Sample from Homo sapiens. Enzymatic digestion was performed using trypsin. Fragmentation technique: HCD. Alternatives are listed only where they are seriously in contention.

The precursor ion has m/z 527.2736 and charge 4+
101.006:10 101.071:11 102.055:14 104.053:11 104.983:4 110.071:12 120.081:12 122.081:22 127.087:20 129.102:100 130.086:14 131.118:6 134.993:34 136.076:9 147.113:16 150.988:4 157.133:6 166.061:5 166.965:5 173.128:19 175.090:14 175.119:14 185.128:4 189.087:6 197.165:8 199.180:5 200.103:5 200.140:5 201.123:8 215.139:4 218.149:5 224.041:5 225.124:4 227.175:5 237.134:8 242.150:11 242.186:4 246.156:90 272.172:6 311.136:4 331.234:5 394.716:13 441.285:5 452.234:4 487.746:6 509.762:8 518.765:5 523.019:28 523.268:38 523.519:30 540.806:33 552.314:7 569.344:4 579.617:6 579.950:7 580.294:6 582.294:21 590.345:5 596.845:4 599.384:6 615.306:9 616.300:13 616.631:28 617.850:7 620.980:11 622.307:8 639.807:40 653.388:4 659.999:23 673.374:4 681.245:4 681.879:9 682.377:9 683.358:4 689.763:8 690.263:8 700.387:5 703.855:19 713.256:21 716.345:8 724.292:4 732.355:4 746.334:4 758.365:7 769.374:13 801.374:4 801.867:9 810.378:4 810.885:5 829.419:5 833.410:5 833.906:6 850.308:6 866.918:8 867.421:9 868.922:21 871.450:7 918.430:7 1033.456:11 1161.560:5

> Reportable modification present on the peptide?
No modification to report.

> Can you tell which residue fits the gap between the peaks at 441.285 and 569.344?
Peak-to-peak difference 128.059; matches glutamine (Q), residue mass 128.059.

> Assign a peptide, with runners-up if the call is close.
1) KLQAQMKDFQRELEDAR (very strong, 99%)

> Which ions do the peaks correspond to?
101.071 [imm. Q]; 102.055 [imm. E]; 104.053 [imm. M]; 120.081 [imm. F]; 175.119 [y1]; 242.186 [b2]; 246.156 [y2]; 441.285 [b4]; 523.019 [prec-NH3++++]; 523.268 [prec-NH3++++ 13C]; 523.519 [prec-NH3++++ 13C2]; 552.314 [b5-NH3]; 569.344 [b5]; 579.617 [y14+++]; 579.950 [y14+++ 13C]; 582.294 [y9++]; 620.980 [b15+++]; 622.307 [y15+++]; 639.807 [y10++]; 659.999 [y16+++]; 683.358 [b6-NH3]; 700.387 [b6]; 703.855 [y11++]; 732.355 [y6]; 769.374 [y12++]; 833.410 [y13++]; 833.906 [y13++ 13C]; 868.922 [y14++]

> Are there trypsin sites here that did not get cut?
The missed-cleavage count is 3, with no cut after K1, K7 and R11.

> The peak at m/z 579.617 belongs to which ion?
m/z 579.617 is labelled y14+++, which refers to the last 14 residues (AQMKDFQRELEDAR), charge 3+.

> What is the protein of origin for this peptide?
Myosin-11 (MYH11, P35749), residues 1649 to 1665.